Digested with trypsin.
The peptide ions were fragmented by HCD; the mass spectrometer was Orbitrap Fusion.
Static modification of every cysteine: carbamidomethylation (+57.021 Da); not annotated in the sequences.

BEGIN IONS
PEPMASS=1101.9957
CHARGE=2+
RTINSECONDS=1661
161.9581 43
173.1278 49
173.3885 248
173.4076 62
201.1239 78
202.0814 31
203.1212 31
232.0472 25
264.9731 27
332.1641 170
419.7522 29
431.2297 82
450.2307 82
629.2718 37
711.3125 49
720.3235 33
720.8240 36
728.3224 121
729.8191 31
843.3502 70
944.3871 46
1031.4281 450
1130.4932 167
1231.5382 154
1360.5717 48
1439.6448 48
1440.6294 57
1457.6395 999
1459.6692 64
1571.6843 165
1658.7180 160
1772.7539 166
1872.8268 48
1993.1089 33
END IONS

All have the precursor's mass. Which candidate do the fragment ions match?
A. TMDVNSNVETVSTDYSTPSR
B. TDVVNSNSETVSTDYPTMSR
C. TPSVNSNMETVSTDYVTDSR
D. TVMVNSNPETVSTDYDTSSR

Option: D; peptide: TVMVNSNPETVSTDYDTSSR. The b and y ion matches total 0 for A, 0 for B, 0 for C and 15 for D.

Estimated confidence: firm
Matched peaks:
ion	m/z
y13	1457.6395
y9	1031.4281
b3	332.1641
y10	1130.4932
y16	1772.7539
y14	1571.6843
y15	1658.7180
y11	1231.5382
y6	728.3224
y4	450.2307
b4	431.2297
b2	201.1239
y7	843.3502
y13-NH3	1440.6294
a2	173.1278
y12	1360.5717
y13-H2O	1439.6448
y8	944.3871
y13-H2O++ isotope	720.8240
y13-H2O++	720.3235
int. NS	202.0814